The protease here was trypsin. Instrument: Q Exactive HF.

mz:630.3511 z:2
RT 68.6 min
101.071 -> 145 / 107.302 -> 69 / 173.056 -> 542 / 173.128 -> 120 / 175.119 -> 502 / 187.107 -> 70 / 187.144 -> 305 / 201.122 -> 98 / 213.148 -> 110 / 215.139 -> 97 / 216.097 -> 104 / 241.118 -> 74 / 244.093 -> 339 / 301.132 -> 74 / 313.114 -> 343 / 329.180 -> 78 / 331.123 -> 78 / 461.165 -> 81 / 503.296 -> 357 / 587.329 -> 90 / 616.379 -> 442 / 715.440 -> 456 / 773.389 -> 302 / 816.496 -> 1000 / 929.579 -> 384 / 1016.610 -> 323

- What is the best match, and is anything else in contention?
  DGASLTVISLQR (prob. 99%)

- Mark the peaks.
  175.119 is y1 +R | 503.296 is y4 +SLQ | 616.379 is y5 +I | 715.440 is y6 +V | 816.496 is y7 +T | 929.579 is y8 +L | 1016.610 is y9 +S | 173.056 is b2 +DG | 244.093 is b3 +A | 331.123 is b4 +S | 313.114 is b4-H2O | 216.097 is a3 | 173.128 is int SL-CO | 187.144 is int LT-CO | 201.122 is int SL | 215.139 is int LT | 329.180 is int SLQ | 101.071 is immonium Q